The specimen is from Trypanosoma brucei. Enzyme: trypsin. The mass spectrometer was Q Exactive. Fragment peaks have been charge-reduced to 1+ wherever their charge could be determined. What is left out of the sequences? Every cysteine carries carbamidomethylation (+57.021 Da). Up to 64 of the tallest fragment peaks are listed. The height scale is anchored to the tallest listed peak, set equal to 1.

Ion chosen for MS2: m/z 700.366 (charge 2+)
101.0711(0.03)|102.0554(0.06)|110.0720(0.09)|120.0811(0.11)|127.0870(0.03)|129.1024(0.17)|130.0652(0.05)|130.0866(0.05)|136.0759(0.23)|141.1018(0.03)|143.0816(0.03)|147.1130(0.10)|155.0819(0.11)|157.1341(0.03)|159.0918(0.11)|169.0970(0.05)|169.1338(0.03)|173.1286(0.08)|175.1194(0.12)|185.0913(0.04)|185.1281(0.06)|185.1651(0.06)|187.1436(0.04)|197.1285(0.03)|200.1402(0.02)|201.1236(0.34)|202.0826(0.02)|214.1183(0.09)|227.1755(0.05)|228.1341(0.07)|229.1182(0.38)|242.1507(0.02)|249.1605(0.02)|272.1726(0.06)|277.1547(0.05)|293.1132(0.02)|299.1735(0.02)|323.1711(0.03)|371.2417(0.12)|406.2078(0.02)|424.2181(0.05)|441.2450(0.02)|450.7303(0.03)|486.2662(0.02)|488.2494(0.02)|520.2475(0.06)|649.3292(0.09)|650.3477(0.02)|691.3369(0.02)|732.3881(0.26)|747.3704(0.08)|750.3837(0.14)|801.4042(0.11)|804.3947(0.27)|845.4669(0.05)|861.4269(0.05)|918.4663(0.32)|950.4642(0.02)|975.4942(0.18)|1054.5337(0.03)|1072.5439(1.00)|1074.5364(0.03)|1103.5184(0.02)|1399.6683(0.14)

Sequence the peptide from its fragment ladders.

Precursor (2+) at m/z 700.366: neutral mass 1398.717 Da.

In the y series, reading runs from the C-terminus and begins at water plus a proton (19.018):
y1 175.1194: +156.1016 = R
y2 272.1726: +97.0532 = P
y3 371.2417: +99.0691 = V
y4 486.2662: +115.0245 = D
y5 649.3292: +163.0630 = Y
y6 750.3837: +101.0545 = T
y8 918.4663: +168.0826 = possibly A + P
y9 975.4942: +57.0279 = G
y10 1072.5439: +97.0497 = P
Step from the last y ion to MH+: 327.18 = residues not identified by this step

b ladder from the N-terminus, baseline proton = 1.007:
b2 229.1182: +228.1109 = possibly D + L/I, or E + V, or M + P
b 650.3477: +421.2295 = residues not identified by this step

Across the two ladders, b 229.1182 to the complement of y 1072.5439: 99.07 = V

Together the steps give <gap 228.1109>VPG<gap 168.0826>TYDVPR, with each open stretch written as its mass.

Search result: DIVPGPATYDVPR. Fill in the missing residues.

- DI: calculated 228.111, observed 228.1109
- PA: calculated 168.090, observed 168.0826
The peptide's calculated mass is 1398.714 Da.

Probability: 99%
Fragment annotation:
mz,ion
175.1194,y1
272.1726,y2
371.2417,y3
486.2662,y4
649.3292,y5
750.3837,y6
918.4663,y8
975.4942,y9
488.2494,y9^2+
1072.5439,y10
229.1182,b2
650.3477,b7
804.3947,y7-17
450.7303,y8-18^2+
1054.5337,y10-18
201.1236,a2
127.0870,internal-PG-28
141.1018,internal-PA-28
155.0819,internal-PG
169.0970,internal-PA
169.1338,internal-VP-28
197.1285,internal-VP
323.1711,internal-PGPA
424.2181,internal-PGPAT
136.0759,Imm-Y